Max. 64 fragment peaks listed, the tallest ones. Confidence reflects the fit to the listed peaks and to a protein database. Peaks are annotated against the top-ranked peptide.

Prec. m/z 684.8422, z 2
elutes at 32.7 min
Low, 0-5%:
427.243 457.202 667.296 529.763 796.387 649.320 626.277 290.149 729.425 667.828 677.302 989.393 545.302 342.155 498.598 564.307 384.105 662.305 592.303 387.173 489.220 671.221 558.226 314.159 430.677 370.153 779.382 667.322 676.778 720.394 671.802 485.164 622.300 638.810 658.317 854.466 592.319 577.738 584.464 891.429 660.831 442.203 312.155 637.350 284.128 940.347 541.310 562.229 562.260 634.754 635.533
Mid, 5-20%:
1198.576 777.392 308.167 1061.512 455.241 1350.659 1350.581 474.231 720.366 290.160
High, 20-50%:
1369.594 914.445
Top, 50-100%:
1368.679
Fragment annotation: y2+ at 290.149, b3-H2O+ at 290.160, b3+ at 308.167, int FHG at 342.155, a4+ at 427.243, b4+ at 455.241, y4-NH3+ at 457.202, y4+ at 474.231, a5+ at 564.307, b5+ at 592.303, b6+ at 649.320, y6+ at 720.366, y7+ at 777.392, b7+ at 796.387, y8+ at 914.445, y9+ at 1061.512, y10+ at 1198.576, prec+ at 1368.679
ID: GIHFHGFVPSDR
Match probability: 0.99
Also possible: none close
Formula: C63H89N19O16
Monoisotopic mass: 1367.6735 Da
Precursor mass error: -2.6 ppm
Share of listed intensity explained: 67%
Bonds covered: 8 of 11
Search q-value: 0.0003
Protein: GT1-family glycosyltransferase (CCNA_00469, A0A0H3C3T2)
Protein's organism: Caulobacter vibrioides

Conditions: The sample is from Caulobacter vibrioides NA1000. Conditions of this sample: strain: NA1000; material: whole cells. enzyme=trypsin. These spectra were measured on timsTOF Pro.